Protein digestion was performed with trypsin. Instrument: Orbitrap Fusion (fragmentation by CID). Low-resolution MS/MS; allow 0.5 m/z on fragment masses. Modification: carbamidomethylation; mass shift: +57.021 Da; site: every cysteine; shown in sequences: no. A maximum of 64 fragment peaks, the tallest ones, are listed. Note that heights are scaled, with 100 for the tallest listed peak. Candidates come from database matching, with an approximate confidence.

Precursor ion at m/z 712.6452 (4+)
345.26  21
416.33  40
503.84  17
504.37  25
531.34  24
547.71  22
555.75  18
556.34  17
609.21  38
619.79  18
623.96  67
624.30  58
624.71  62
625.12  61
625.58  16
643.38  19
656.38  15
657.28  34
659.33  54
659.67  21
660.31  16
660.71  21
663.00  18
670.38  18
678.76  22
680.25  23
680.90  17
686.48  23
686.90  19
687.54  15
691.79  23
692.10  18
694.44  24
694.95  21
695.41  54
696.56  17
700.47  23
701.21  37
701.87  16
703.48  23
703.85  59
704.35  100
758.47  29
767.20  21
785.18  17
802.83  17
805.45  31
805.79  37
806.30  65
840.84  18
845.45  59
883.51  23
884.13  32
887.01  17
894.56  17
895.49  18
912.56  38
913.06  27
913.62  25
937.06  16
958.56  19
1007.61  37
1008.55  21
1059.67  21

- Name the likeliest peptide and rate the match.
  QAESERPILPANQKLITLSVQDAPTK
Estimated probability: 99%
Other candidates: nothing close

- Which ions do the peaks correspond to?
  y3 345.26
y4 416.33
y5 531.34
y6 659.33
y7 758.47
y8 845.45
y9 958.56
y10 1059.67
y12 2+ 643.38
y17 2+ 912.56
b9-NH3 1007.61
a8 or y24 3+ 883.51
b9-NH3 iso1 1008.55

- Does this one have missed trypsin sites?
  1 in total, after K14.

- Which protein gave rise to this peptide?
  Microprocessor complex subunit DGCR8 (DGCR8, Q8WYQ5), residues 475 to 500.

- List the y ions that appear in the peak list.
  y3, y4, y5, y6, y7, y8, y9, y10, y12 and y17.